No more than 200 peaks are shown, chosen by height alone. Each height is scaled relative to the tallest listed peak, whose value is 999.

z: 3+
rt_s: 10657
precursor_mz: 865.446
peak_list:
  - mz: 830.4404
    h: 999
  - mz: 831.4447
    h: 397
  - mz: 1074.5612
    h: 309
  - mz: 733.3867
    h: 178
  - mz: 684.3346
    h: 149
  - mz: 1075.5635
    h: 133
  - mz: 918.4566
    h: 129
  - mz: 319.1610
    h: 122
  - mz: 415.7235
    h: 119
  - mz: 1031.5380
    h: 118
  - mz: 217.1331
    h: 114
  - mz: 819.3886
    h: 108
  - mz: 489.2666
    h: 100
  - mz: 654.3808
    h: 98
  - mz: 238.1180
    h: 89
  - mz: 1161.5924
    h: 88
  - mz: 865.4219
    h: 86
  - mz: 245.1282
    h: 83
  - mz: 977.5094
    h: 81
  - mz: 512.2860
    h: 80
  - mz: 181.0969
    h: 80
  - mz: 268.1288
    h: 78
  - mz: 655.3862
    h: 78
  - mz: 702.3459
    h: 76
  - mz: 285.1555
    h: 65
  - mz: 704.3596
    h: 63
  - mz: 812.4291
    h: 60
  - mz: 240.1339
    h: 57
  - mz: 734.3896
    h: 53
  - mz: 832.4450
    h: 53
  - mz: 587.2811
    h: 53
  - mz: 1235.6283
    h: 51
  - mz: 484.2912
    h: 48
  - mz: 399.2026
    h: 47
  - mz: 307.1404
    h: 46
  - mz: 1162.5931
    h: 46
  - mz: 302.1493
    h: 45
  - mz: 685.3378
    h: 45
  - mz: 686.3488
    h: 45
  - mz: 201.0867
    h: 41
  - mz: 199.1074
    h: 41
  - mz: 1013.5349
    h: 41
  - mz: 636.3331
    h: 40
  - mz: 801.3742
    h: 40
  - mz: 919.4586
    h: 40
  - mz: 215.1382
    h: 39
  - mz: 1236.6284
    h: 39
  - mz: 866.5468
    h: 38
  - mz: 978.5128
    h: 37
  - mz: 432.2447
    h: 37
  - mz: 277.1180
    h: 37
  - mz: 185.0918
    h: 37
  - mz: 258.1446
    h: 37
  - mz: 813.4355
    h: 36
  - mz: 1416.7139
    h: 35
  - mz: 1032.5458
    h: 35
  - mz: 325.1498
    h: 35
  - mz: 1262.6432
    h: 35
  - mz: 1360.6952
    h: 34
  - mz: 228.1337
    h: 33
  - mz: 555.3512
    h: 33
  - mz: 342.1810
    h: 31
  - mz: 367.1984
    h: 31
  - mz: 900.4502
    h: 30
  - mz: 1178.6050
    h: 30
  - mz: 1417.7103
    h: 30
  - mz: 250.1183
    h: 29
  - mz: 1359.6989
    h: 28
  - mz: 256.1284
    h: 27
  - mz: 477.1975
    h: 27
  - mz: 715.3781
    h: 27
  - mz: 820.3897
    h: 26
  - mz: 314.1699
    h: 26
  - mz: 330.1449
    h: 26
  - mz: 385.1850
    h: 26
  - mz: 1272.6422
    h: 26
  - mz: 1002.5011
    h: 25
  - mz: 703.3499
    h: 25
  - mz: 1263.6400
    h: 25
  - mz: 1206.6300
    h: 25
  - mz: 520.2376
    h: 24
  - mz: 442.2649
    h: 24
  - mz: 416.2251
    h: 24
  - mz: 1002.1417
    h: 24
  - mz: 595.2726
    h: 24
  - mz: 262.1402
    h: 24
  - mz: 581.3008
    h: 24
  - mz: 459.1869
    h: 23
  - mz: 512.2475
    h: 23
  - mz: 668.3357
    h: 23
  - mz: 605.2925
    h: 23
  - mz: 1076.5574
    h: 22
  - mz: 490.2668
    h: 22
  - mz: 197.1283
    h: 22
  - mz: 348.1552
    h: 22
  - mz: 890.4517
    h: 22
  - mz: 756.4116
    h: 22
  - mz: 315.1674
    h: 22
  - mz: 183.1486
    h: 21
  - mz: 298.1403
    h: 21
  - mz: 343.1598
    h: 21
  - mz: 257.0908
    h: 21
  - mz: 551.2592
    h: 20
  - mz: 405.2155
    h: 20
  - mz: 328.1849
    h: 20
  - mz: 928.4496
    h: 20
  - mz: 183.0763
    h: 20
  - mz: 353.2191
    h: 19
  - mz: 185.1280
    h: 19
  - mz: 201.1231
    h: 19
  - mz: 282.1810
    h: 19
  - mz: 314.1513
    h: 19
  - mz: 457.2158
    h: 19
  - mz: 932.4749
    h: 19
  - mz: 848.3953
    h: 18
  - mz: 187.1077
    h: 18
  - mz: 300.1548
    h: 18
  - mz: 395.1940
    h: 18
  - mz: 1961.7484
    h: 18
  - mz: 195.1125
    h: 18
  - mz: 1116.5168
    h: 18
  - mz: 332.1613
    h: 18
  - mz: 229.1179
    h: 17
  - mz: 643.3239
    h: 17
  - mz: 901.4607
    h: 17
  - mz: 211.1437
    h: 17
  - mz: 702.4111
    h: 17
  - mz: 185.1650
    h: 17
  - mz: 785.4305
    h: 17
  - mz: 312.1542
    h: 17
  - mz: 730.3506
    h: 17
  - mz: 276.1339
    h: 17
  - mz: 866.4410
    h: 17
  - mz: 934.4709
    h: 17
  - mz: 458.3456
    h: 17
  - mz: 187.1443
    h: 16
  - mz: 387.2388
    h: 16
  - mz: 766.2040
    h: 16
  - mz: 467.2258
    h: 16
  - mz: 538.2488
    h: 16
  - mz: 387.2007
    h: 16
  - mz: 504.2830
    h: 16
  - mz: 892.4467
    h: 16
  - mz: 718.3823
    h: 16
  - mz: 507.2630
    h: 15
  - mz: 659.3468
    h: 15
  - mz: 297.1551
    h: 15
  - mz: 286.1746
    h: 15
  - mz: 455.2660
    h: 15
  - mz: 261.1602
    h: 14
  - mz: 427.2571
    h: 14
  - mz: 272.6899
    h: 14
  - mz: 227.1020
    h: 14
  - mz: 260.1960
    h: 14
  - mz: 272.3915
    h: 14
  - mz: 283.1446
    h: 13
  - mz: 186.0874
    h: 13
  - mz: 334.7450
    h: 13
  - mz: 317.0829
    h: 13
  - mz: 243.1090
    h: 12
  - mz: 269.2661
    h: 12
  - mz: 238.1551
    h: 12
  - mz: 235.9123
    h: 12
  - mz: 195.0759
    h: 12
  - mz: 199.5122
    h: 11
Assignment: EAFEKVDVIFGPTSPFPPFGIGDK
Estimated confidence: 99%
Formula: C124H180N26O35 | Calculated monoisotopic mass: 2593.3104 Da | Matched intensity: 71% | Cleavages seen: 21 of 23 | Protein's organism: Chlorobaculum tepidum | Measured neutral mass: 2593.316 Da | Order taken from the database: E1-A2, D23-K24
Fragment matches: 262.1402 y2; 319.1610 y3; 432.2447 y4; 489.2666 y5; 636.3331 y6; 733.3867 y7; 367.1984 y7²⁺; 830.4404 y8; 415.7235 y8²⁺; 977.5094 y9; 1074.5612 y10; 1161.5924 y11; 581.3008 y11²⁺; 1262.6432 y12; 1359.6989 y13; 1416.7139 y14; 201.0867 b2; 348.1552 b3; 477.1975 b4; 605.2925 b5; 704.3596 b6; 819.3886 b7; 918.4566 b8; 1031.5380 b9; 1178.6050 b10; 1235.6283 b11; 715.3781 y7-H2O; 812.4291 y8-H2O; 183.0763 b2-H2O; 330.1449 b3-H2O; 459.1869 b4-H2O; 587.2811 b5-H2O; 801.3742 b7-H2O; 900.4502 b8-H2O; 1013.5349 b9-H2O; 507.2630 b9-H2O²⁺; 181.0969 int(PT-H2O); 185.0918 int(SP); 195.1125 int(PP); 199.1074 int(PT); 217.1331 int(PF-CO); 228.1337 int(GIG); 238.1180 int(GPT-H2O); 240.1339 int(EK-H2O); 245.1282 int(PF); 256.1284 int(GPT); 258.1446 int(EK); 261.1602 int(IF); 277.1180 int(FE); 302.1493 int(FGP); 314.1513 int(SPF-H2O); 314.1699 int(VDV); 328.1849 int(DVI); 332.1613 int(SPF); 342.1810 int(PFP); 343.1598 int(GPTS); 387.2007 int(FEK-H2O); 399.2026 int(PPFG); 405.2155 int(FEK); 427.2571 int(VDVI); 442.2649 int(KVDV); 504.2830 int(FEKV); 512.2860 int(PPFGI); 643.3239 int(PFPPFG); 416.2251 y8²⁺+i; 490.2668 y5+i; 734.3896 y7+i; 813.4355 y8-H2O+i; 820.3897 b7+i; 831.4447 y8+i; 832.4450 y8+2i; 901.4607 b8-H2O+i; 919.4586 b8+i; 978.5128 y9+i; 1032.5458 b9+i; 1075.5635 y10+i; 1076.5574 y10+2i; 1162.5931 y11+i; 1236.6284 b11+i; 1263.6400 y12+i; 1360.6952 y13+i; 1417.7103 y14+i

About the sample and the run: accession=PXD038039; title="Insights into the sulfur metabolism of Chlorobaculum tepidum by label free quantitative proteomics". Species of origin: Chlorobaculum tepidum TLS. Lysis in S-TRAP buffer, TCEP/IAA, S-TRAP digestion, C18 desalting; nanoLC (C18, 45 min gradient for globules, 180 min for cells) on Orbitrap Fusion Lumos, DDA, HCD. Conditions of this sample: material: whole cell lysate; time: 20 hours post incubation. Protein cleavage by trypsin. MS2 fragmentation method: HCD.